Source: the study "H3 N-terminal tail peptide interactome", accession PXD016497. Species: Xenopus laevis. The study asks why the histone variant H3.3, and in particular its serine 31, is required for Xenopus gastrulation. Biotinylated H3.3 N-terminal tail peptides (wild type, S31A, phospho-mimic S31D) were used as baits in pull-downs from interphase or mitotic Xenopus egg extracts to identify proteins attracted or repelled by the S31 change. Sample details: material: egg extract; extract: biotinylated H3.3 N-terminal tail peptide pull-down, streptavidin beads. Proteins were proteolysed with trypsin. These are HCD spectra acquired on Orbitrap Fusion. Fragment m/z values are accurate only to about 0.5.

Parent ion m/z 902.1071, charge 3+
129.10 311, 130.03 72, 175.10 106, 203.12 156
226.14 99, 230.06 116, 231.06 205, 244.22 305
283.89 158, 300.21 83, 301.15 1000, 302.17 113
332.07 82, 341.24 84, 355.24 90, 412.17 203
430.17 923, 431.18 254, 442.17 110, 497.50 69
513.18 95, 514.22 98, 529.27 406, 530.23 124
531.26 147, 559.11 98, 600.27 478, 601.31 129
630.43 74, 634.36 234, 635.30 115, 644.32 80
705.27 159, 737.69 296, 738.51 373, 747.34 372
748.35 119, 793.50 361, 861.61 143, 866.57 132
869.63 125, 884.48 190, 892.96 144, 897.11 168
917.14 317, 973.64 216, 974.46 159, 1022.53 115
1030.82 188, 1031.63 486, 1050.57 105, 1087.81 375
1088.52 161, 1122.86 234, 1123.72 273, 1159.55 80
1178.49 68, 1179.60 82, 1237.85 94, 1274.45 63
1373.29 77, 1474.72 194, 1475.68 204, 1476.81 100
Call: TETQAIDLTEQPAQESEKAPAYQR - confident, 99%
Calculated monoisotopic mass: 2703.2988 Da; Error: +0.3 ppm; Intensity explained: 28%; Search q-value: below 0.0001; Source protein: DNA replication factor Cdt1 (cdt1, Q9I9A7); Protein positions: 221-244; Observed mass: 2703.299 Da; Order not fixed by the main ion series: T1-E2, Q4-A5, D7-L8, E10-Q11, P12-K18, P20-Q23
Fragment annotation: y19²⁺ (1087.81), y16²⁺ (917.14), y13²⁺ (737.69), y5 (634.36), y17²⁺ or b9 (973.64), b2 (231.06), y13 M+1 (1475.68), y13 (1474.72), y18²⁺ (1030.82), y6 (705.27), a2 (203.12), b5 (531.26), y15²⁺ (866.57), y5 M+1 (635.30), b4-H2O (442.17), y1 (175.10), b5-NH3 (514.22), b5-H2O (513.18), y22²⁺ (1237.85), b3 (332.07), b6 (644.32)